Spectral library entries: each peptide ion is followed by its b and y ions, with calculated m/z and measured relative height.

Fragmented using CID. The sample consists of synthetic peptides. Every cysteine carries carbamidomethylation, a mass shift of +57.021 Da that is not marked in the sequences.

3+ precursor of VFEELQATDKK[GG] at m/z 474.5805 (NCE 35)
1) 247.144(360) <b_2>
2) 261.156(30) <y_1>
3) 303.166(90) <y_4^2>
4) 338.685(120) <y_5^2>
5) 376.187(60) <b_3>
6) 389.251(50) <y_2>
7) 402.714(70) <y_6^2>
8) 459.256(150) <y_7^2>
9) 504.278(150) <y_3>
10) 505.229(140) <b_4>
11) 523.777(110) <y_8^2>
12) 588.299(999) <y_9^2>
13) 605.325(290) <y_4>
14) 618.313(150) <b_5>
15) 661.833(230) <y_10^2>
16) 676.362(340) <y_5>
17) 746.372(120) <b_6>
18) 804.421(20) <y_6>
19) 817.409(50) <b_7>
20) 917.505(10) <y_7>

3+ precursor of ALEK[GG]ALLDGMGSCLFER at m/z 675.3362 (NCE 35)
1) 226.119(20) <y_3^2>
2) 278.658(10) <b_4^2>
3) 282.661(20) <y_4^2>
4) 304.162(180) <y_2>
5) 314.171(130) <b_3>
6) 362.676(80) <y_5^2>
7) 370.719(70) <b_6^2>
8) 406.192(110) <y_6^2>
9) 427.261(110) <b_7^2>
10) 434.703(170) <y_7^2>
11) 451.230(519) <y_3>
12) 484.774(110) <b_8^2>
13) 500.223(140) <y_8^2>
14) 513.285(120) <b_9^2>
15) 528.734(410) <y_9^2>
16) 556.309(180) <b_4>
17) 564.314(430) <y_4>
18) 578.805(260) <b_10^2>
19) 586.247(450) <y_10^2>
20) 607.316(120) <b_11^2>
21) 627.346(310) <b_5>
22) 642.789(480) <y_11^2>
23) 650.832(180) <b_12^2>
24) 699.331(250) <y_12^2>
25) 724.345(380) <y_5>
26) 730.847(160) <b_13^2>
27) 734.850(150) <y_13^2>
28) 740.430(430) <b_6>
29) 787.389(190) <b_14^2>
30) 811.377(390) <y_6>
31) 853.514(490) <b_7>
32) 855.919(270) <y_14^2>
33) 860.923(350) <b_15^2>
34) 868.398(999) <y_7>
35) 920.440(420) <y_15^2>
36) 925.445(120) <b_16^2>
37) 968.541(200) <b_8>
38) 976.982(30) <y_16^2>
39) 999.439(50) <y_8>
40) 1025.563(140) <b_9>
41) 1056.460(60) <y_9>
42) 1156.603(160) <b_10>
43) 1171.487(60) <y_10>
44) 1213.625(40) <b_11>
45) 1300.657(20) <b_12>

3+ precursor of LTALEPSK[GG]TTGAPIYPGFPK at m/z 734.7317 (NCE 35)
1) 215.139(10) <b_2>
2) 244.166(40) <y_2>
3) 286.176(40) <b_3>
4) 354.689(20) <y_6^2>
5) 399.260(70) <b_4>
6) 459.758(659) <y_8^2>
7) 495.276(60) <y_9^2>
8) 523.787(10) <y_10^2>
9) 528.303(450) <b_5>
10) 545.308(180) <y_5>
11) 574.311(30) <y_11^2>
12) 578.814(30) <b_10^2>
13) 607.325(30) <b_11^2>
14) 625.356(110) <b_6>
15) 642.843(320) <b_12^2>
16) 691.370(30) <b_13^2>
17) 708.372(190) <y_6>
18) 712.388(30) <b_7>
19) 745.904(10) <y_13^2>
20) 747.912(20) <b_14^2>
21) 789.420(20) <y_14^2>
22) 821.456(80) <y_7>
23) 829.443(70) <b_15^2>
24) 837.946(629) <y_15^2>
25) 902.467(130) <y_16^2>
26) 918.508(999) <y_8>
27) 954.525(20) <b_8>
28) 959.009(70) <y_17^2>
29) 980.015(100) <b_18^2>
30) 989.545(50) <y_9>
31) 994.528(180) <y_18^2>
32) 1045.052(30) <y_19^2>
33) 1046.567(170) <y_10>
34) 1055.573(20) <b_9>
35) 1147.615(20) <y_11>
36) 1156.621(20) <b_10>
37) 1213.642(10) <b_11>
38) 1284.679(200) <b_12>

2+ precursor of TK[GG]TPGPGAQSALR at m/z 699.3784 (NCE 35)
1) 344.193(280) <b_2>
2) 359.240(10) <y_3>
3) 400.225(10) <y_8^2>
4) 428.735(20) <y_9^2>
5) 445.241(509) <b_3>
6) 446.272(90) <y_4>
7) 477.262(30) <y_10^2>
8) 527.786(90) <y_11^2>
9) 542.293(10) <b_4>
10) 555.781(10) <b_11^2>
11) 574.331(40) <y_5>
12) 599.315(40) <b_5>
13) 645.368(30) <y_6>
14) 648.855(20) <y_12^2>
15) 799.442(80) <y_8>
16) 824.426(10) <b_8>
17) 856.464(60) <y_9>
18) 952.485(20) <b_9>
19) 953.516(999) <y_10>
20) 1054.564(340) <y_11>
21) 1223.638(20) <b_12>